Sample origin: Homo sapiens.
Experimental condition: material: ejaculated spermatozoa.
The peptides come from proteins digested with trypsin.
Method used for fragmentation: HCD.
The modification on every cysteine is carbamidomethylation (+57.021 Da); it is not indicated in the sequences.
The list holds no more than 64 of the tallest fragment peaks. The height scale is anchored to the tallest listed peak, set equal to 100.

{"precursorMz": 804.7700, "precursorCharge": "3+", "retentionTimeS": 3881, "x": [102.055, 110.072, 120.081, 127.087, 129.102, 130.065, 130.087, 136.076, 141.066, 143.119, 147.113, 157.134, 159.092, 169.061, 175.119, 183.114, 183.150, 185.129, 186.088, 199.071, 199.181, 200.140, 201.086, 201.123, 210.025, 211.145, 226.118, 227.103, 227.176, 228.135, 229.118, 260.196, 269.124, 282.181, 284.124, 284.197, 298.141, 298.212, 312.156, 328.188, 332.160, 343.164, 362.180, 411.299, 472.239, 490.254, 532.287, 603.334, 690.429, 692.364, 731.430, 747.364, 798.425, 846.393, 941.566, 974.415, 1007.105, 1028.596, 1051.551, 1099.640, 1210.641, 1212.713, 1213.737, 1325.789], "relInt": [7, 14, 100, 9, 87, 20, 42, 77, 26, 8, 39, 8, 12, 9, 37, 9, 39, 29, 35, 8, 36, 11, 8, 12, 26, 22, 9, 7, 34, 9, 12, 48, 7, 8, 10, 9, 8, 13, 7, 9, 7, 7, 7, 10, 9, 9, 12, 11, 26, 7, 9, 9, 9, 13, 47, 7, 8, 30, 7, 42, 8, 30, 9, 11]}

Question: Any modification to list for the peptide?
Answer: Reportable modification: yes; oxidation on M3.

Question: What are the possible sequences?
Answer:
  ANM(ox)DNDIALLLLASPIKLDDLK [99%]

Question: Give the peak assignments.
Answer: y1-H2O+ (129.102), y1-NH3+ (130.087), y1+ (147.113), b2-NH3+ (169.061), b2+ (186.088), y2+ (260.196), b3-CH4SO+ (269.124), internal IAL (298.212), internal NDI (343.164), internal IALL (411.299), y4-H2O+ (472.239), y4+ (490.254), y5+ (603.334), y6+ (731.430), y8+ (941.566), b9+ (974.415), y9+ (1028.596), y10+ (1099.640), y11+ (1212.713), y12+ (1325.789)

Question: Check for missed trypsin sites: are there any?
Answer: 1, on the C-terminal side of K17.

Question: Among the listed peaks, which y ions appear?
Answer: y1, y2, y4, y5, y6, y8, y9, y10, y11 and y12.

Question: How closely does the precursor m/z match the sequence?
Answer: Theory gives m/z 804.7733; the error is then -4.1 ppm.

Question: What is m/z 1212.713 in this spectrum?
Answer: At m/z 1212.713 the ion is y11+, which denotes the last 11 residues (LASPIKLDDLK), charge 1+.